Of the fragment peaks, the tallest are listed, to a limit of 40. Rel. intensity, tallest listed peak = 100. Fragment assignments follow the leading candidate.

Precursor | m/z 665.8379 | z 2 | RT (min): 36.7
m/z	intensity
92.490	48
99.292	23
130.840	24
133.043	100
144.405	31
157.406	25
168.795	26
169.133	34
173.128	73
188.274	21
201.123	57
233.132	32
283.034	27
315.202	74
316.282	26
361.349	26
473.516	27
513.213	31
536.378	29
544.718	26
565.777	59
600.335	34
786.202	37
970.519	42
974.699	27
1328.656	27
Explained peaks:
y3 +PAK	315.202
y6 +DVA	600.335
y10	970.519
y11++ +C[+57.0215]	565.777
b2 +TV	201.123
a2	173.128
immonium C(cam)	133.043
Top hit: TVC[+57.0215]PSSVDVAPAK (90%)
Chemical formula: C56H95N15O20S
Explained intensity: 44%
Cleavages seen: 4 of 12
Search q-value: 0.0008
Protein: Calpastatin (cast, A0A671UB59)
Species: Sparus aurata
Observed mass: 1329.661 Da
Stretches of unproven order: T1-V2, P4-V7, D8-A10, P11-K13

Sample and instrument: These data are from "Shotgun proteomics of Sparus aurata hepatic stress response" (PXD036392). Material from Sparus aurata was analysed. Recorded for this sample: material: liver; trial: net handling; time: 45 days. The peptides result from digestion with trypsin. Instrument for these spectra: Q Exactive.